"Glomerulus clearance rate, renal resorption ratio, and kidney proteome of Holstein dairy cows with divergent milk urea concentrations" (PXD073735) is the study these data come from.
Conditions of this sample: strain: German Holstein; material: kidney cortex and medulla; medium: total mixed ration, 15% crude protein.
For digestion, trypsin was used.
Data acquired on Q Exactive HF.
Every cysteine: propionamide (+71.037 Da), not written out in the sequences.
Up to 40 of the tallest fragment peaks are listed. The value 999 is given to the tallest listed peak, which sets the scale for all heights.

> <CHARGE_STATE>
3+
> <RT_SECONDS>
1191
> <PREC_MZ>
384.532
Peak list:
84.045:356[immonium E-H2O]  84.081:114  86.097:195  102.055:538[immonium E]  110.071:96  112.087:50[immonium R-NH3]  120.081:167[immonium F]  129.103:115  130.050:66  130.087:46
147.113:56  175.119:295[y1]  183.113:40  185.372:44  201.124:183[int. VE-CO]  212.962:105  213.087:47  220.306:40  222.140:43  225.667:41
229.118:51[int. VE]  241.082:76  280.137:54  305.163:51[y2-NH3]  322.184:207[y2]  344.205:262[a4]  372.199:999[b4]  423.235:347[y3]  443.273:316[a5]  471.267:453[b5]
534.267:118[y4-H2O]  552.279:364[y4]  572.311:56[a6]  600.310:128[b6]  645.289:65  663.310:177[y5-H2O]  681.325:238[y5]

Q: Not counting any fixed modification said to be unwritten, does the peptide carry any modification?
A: No modification to report.

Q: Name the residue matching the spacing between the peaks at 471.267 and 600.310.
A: Spacing 129.043 -> glutamate (E), residue mass 129.043.

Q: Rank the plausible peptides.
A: {"RSGAVEETFR": "99%"}

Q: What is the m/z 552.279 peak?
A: m/z 552.279 corresponds to y4, i.e. the last 4 residues (ETFR), charge 1+.

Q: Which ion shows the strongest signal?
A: The annotation at m/z 372.199 is b4, which stands for the first 4 residues (RSGA), charge 1+.

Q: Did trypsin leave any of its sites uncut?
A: Count: 1. Location: after R1.

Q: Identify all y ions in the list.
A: y1, y2, y3, y4 and y5.